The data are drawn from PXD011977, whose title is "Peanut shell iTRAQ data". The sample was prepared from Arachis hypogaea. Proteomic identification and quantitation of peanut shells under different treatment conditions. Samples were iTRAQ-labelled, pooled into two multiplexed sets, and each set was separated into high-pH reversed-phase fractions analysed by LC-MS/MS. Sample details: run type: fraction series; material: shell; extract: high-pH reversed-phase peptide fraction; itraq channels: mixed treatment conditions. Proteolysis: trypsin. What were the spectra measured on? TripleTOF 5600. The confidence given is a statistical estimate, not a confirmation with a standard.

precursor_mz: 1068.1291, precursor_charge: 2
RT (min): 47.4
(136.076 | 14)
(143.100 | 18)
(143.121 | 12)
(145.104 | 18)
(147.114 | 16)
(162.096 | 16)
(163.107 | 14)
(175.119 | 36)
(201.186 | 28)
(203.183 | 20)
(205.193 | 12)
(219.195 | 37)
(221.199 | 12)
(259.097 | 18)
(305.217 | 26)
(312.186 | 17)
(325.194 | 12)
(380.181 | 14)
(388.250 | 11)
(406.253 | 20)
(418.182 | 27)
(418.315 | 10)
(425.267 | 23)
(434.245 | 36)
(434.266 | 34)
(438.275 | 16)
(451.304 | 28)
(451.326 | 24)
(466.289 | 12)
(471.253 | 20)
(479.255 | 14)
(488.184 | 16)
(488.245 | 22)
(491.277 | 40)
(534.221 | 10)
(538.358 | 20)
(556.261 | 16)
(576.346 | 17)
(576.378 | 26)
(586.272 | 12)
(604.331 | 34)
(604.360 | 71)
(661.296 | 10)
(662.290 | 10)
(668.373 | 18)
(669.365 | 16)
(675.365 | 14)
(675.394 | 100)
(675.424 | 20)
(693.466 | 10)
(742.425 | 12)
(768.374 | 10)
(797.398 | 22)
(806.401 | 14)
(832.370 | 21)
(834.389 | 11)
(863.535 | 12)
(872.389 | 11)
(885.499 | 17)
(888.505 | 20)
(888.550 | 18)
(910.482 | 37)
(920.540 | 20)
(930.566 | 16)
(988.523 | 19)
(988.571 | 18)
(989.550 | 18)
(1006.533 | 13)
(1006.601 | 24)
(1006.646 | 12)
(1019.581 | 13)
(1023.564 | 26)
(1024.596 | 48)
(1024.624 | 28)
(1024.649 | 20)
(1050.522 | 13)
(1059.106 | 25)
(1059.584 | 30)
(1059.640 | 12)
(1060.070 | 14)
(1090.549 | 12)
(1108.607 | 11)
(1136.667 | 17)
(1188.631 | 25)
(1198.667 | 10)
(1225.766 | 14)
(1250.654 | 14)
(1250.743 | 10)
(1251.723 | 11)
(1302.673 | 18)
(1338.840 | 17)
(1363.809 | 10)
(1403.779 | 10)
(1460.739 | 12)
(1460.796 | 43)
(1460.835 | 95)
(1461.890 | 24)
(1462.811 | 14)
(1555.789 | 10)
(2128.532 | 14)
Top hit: [iTRAQ8plex]-EGLAPINLIIENELHR
Estimated confidence: almost certain
Backbone bonds with an ion: 11 of 15
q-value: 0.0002
Species: Arachis hypogaea
Marked peaks:
- y1, 175.119
- intact tag, 305.217
- y2, 312.186
- a1, 406.253
- y3, 425.267
- b1, 434.266
- internal PINL, 438.275
- b2, 491.277
- a3, 576.378
- b3, 604.360
- b4, 675.394
- y6, 797.398
- y7, 910.482
- y8-NH3, 1006.533
- y8, 1023.564
- p-H2O++, 1059.106
- p-NH3++, 1059.584
- y9, 1136.667
- b9, 1225.766
- b10, 1338.840
- y12, 1460.835